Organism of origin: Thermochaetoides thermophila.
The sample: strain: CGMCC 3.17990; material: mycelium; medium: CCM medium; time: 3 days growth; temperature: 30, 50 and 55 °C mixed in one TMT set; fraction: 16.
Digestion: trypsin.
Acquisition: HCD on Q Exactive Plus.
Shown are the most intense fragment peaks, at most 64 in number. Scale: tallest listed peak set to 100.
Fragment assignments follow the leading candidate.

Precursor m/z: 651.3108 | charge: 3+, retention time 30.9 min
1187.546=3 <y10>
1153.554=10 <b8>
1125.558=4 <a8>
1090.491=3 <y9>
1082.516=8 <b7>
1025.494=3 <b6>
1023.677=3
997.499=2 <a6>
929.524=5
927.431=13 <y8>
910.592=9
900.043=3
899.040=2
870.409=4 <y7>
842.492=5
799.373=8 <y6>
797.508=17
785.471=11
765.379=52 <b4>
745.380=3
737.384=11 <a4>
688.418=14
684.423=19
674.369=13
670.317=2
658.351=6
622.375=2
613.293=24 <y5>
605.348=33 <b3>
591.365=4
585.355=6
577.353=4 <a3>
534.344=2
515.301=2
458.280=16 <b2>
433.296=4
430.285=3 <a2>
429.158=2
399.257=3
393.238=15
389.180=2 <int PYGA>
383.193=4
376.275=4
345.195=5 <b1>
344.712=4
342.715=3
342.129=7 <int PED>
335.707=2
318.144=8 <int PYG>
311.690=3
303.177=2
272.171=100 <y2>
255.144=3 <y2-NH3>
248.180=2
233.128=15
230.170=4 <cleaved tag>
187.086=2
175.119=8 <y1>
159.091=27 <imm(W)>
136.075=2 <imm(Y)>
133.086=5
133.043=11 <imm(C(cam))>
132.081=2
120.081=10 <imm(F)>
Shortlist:
  [+229.1629]-DLFC[+57.0215]PYGAWPEDPR [very high, 99%]
PTMs: a TMT 6/10/11-plex tag on the N-terminus and carbamidomethylation on C4
Chemical formula: C87[13C]4H127N20[15N]O25S
Precursor mass error: -1.6 ppm
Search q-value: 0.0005
Protein match: Methyltransferase-like protein (CTHT_0018290, G0S2S3)